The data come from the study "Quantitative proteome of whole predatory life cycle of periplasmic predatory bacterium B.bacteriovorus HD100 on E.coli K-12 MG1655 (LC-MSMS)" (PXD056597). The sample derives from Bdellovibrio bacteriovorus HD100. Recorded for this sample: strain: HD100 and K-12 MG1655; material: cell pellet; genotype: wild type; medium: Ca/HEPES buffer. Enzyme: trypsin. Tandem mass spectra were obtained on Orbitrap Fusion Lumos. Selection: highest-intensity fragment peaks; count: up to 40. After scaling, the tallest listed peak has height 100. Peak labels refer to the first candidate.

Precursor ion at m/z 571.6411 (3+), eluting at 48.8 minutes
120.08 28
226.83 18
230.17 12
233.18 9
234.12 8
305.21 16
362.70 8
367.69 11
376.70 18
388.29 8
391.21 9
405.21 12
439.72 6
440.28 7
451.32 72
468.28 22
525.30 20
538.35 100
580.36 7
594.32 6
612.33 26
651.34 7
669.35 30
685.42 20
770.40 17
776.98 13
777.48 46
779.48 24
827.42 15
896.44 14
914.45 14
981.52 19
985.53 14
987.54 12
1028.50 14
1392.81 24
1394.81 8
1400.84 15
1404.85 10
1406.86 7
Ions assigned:
| m/z | ion |
|---|---|
| 451.32 | y1 +K(tmtpro) |
| 538.35 | y2 +S |
| 685.42 | y3 +F |
| 468.28 | b1 +(tmtpro)-Y |
| 525.30 | b2 +G |
| 612.33 | b3 +S |
| 669.35 | b4 +G |
| 770.40 | b5 +T |
| 827.42 | b6 +G |
| 914.45 | b7 +S |
| 1028.50 | b8 +N |
| 594.32 | b3-H2O |
| 651.34 | b4-H2O |
| 896.44 | b7-H2O |
| 440.28 | a1 |
| 120.08 | Imm-F |
| 305.21 | intact tag |
Top hit: (tmtpro)-YGSGTGSNFSK(tmtpro)
How sure: 99%
Alternatives: none in contention
Modifications: a TMTpro tag on the N-terminus and a TMTpro tag on K11
Formula: C63[13C]14H119N15[15N]4O24
Calculated mass: 1711.9026 Da
Error: -0.7 ppm
Intensity explained: 57%
Bonds covered: 10 of 10
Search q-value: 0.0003
Protein match: Vitamin B12-dependent ribonucleotide reductase (nrdJ, Q6MNP6)
Organism: Bdellovibrio bacteriovorus
Neutral mass: 1711.901 Da
Order not shown by the fragments: none